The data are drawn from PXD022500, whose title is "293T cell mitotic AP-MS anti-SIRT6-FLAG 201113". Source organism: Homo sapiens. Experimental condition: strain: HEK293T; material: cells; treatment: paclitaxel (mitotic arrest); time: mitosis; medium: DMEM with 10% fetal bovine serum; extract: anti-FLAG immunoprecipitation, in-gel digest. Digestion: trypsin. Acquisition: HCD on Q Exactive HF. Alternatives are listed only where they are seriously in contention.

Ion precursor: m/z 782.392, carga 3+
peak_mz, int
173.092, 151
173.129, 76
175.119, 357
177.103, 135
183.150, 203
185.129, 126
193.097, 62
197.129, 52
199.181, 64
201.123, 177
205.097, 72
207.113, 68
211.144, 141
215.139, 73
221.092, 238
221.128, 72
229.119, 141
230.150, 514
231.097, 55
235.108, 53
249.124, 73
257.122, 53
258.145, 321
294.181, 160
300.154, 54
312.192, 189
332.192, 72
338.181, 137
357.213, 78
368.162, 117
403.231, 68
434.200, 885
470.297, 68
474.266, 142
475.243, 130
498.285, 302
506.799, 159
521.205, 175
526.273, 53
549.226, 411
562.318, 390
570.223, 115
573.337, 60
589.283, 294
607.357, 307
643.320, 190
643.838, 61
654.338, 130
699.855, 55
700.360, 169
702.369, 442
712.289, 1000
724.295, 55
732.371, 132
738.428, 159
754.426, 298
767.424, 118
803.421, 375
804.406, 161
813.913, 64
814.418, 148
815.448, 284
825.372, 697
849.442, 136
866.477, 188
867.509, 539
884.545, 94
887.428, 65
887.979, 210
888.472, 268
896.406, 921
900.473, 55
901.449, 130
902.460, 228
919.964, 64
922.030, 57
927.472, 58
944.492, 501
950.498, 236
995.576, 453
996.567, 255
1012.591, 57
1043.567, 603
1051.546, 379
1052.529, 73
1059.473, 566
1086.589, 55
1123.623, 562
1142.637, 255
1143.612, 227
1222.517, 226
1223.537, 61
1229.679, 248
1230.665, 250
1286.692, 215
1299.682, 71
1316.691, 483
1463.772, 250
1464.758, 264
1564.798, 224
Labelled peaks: 175.119 y1, 185.129 AI internal, 207.113 YA-28 internal, 230.150 a2, 235.108 YA internal, 257.122 QQ internal, 258.145 b2, 357.213 b3, 434.200 y4, 470.297 b4, 498.285 b8^2, 549.226 y5, 562.318 b9^2, 607.357 b5, 712.289 y6, 754.426 b6, 825.372 y7, 867.509 b7, 896.406 y8, 995.576 b8, 1059.473 y9, 1123.623 b9, 1286.692 b10
Call: [+57.0215]-SLVLHFLQQYYAIYDSGDR
Posterior probability: 0.35
Could also be: other 0.65
Measured neutral mass: 2344.154 Da